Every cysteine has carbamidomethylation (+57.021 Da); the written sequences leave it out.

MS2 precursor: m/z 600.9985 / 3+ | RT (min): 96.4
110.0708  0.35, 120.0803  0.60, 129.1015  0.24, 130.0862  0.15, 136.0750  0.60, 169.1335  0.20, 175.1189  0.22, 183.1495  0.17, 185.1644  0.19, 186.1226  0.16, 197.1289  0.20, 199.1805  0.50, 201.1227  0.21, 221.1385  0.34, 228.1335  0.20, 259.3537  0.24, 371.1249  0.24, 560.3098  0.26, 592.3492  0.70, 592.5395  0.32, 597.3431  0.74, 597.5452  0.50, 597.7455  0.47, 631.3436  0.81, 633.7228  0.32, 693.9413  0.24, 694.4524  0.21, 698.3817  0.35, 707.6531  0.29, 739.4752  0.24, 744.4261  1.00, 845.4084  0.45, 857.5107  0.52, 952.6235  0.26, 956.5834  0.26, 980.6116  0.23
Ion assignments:
y5+	560.3098
y6+	631.3436
y7+	744.4261
y8+	857.5107
y9+	956.5834
b6+	698.3817
b7+	845.4084
y1-H2O+	129.1015
y1-NH3+	130.0862
a2+	199.1805
Sequences that fit:
- LINEEVM(+15.99)VLLANDALK: 90%
Mass error: +1.9 ppm; Bond coverage: 6 of 15; Source protein: Myb family DNA-binding domain-containing protein (TGME49_275480, S8GDA5); Protein positions: 642-657; Observed mass: 1799.974 Da

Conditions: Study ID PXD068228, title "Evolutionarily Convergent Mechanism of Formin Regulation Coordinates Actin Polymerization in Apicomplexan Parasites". organism=Toxoplasma gondii ME49. The sample: strain: ME49; extract: in-gel tryptic digest. Digest: trypsin. Data were collected on Orbitrap Eclipse.